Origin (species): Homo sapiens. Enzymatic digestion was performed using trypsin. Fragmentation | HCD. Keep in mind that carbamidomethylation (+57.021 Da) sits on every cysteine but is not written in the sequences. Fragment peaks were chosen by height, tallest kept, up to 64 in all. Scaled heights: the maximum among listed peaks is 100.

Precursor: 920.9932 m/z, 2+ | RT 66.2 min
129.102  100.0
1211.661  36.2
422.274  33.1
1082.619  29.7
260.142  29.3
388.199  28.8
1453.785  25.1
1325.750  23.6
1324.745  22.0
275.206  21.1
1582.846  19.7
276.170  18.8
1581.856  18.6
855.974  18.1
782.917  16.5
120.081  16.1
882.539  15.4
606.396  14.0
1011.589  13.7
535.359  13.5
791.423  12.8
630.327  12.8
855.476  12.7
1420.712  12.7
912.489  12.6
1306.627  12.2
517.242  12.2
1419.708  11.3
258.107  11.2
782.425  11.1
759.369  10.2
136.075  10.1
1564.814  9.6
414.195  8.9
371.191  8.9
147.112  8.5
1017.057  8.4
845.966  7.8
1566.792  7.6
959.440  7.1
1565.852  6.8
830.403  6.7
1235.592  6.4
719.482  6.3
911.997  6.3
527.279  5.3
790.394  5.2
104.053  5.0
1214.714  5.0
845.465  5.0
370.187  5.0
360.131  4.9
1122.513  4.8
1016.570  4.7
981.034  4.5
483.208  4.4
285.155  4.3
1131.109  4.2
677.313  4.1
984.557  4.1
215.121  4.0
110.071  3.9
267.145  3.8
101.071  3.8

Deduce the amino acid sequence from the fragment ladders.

Precursor m/z = 920.9932, charge = 2+, neutral mass = 1839.972 Da.

y ions: C-terminus first, starting mass water plus a proton (19.018):
y1 147.112: +128.094 = K
y2 275.206: +128.094 = K
y3 422.274: +147.068 = F
y4 535.359: +113.085 = L/I
y5 606.396: +71.037 = A
y6 719.482: +113.086 = L/I
y7 882.539: +163.057 = Y
y8 1011.589: +129.050 = E
y9 1082.619: +71.030 = A
y10 1211.661: +129.042 = E
y11 1324.745: +113.084 = L/I
y12 1453.785: +129.040 = E
y13 1581.856: +128.071 = Q
Taking the last y ion from MH+ leaves 259.12 = tentatively K + M, order unknown

b-ion series, N-terminus onward, starting at 1.007 (a proton):
b2 260.142: +259.135 = tentatively K + M, order unknown
b3 388.199: +128.057 = Q
b4 517.242: +129.043 = E
b5 630.327: +113.085 = L/I
b6 759.369: +129.042 = E
b7 830.403: +71.034 = A
b8 959.440: +129.037 = E
b9 1122.513: +163.073 = Y
b10 1235.592: +113.079 = L/I
b11 1306.627: +71.035 = A
b12 1419.708: +113.081 = L/I
b13 1566.792: +147.084 = F
Subtract the last b ion from the whole peptide (MH+, less water): 256.18 = maybe K + K

These singly charged ions give only part of the sequence: <gap 259.135>QELEAEYLALFKK. Leu and Ile weigh the same, so both are written L.

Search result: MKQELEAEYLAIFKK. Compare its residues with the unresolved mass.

- MK: calculated 259.135, observed 259.135
The peptide's calculated mass is 1839.980 Da.

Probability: 99%
Peaks accounted for:
immonium Q	101.071
immonium M	104.053
immonium F	120.081
y(1)-H2O	129.102
immonium Y	136.075
y(1)	147.112
internal QE	258.107
b(2)	260.142
y(2)	275.206
internal FK	276.170
b(3)-H2O	370.187
internal QEL	371.191
b(3)	388.199
y(3)	422.274
b(4)	517.242
y(4)	535.359
y(5)	606.396
b(5)	630.327
y(6)	719.482
b(6)	759.369
y(13)-H2O++	782.425
y(13)-NH3++	782.917
y(13)++	791.423
b(7)	830.403
y(14)++	855.476
y(14)++ 13C	855.974
y(7)	882.539
parent-H2O++	911.997
parent-NH3++	912.489
b(8)	959.440
y(8)	1011.589
y(9)	1082.619
b(9)	1122.513
y(10)	1211.661
b(10)	1235.592
b(11)	1306.627
y(11)	1324.745
y(11) 13C	1325.750
b(12)	1419.708
b(12) 13C	1420.712
y(12)	1453.785
y(13)-NH3	1564.814
b(13)	1566.792
y(13)	1581.856
y(13) 13C	1582.846